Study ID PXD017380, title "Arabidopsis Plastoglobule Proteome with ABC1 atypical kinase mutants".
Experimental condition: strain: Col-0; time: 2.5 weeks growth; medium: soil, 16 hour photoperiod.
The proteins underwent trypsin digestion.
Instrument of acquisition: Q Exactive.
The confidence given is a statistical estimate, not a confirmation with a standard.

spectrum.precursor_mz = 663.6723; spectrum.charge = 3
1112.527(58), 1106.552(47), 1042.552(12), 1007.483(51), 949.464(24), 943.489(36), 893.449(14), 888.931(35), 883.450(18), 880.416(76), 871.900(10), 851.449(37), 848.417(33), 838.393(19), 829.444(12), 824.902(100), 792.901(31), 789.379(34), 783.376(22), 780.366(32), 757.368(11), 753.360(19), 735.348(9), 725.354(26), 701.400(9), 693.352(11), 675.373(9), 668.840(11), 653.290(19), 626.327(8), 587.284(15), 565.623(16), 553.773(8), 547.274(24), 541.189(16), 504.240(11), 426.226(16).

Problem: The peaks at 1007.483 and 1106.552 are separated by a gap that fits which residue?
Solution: For a gap of 99.069, the match is valine (V), with residue mass 99.068.

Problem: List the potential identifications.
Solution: VLQAQDDIVNAM[Oxidation]KEEAAK
Reliability: firm

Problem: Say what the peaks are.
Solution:
mz,ion
824.90,y15++
880.42,y16-NH3++
1007.48,y9
1106.55,y10
943.49,y9-CH4SO
888.93,y16++
789.38,y14++
780.37,y14-H2O++
792.90,y15-CH4SO++
725.35,y13++
547.27,y5
883.45,b8
893.45,y8
1042.55,y10-CH4SO
829.44,y8-CH4SO
504.24,y9++
693.35,y13-CH4SO++
675.37,y6
553.77,y10++